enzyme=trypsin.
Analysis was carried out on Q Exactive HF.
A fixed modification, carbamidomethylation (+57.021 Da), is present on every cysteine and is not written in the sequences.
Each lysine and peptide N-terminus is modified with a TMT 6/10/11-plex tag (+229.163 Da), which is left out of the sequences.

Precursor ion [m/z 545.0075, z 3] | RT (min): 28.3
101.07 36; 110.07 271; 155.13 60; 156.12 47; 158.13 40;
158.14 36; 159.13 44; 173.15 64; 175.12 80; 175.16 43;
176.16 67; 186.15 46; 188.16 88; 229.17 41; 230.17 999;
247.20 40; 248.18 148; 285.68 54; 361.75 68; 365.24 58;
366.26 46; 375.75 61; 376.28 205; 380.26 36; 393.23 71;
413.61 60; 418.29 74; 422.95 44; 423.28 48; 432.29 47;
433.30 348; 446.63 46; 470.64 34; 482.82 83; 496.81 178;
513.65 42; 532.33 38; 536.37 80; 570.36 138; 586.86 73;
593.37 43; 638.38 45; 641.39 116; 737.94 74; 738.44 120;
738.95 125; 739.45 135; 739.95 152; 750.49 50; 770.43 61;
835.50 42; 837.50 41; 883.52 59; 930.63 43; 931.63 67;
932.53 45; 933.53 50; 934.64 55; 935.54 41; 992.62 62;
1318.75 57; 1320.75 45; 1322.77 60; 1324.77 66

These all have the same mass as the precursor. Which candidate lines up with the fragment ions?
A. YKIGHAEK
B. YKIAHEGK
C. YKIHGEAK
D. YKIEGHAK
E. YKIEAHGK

(E)
Count of matched b and y ions: 7 for A, 8 for B, 7 for C, 10 for D and 14 for E.

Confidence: 99%
Identified fragments:
  376.28 y1
  433.30 y2
  570.36 y3
  285.68 y3^2
  641.39 y4
  770.43 y5
  883.52 y6
  393.23 b1
  750.49 b2
  375.75 b2^2
  432.29 b3^2
  992.62 b4
  496.81 b4^2
  532.33 b5^2
  365.24 a1
  110.07 immonium H
  230.17 whole tag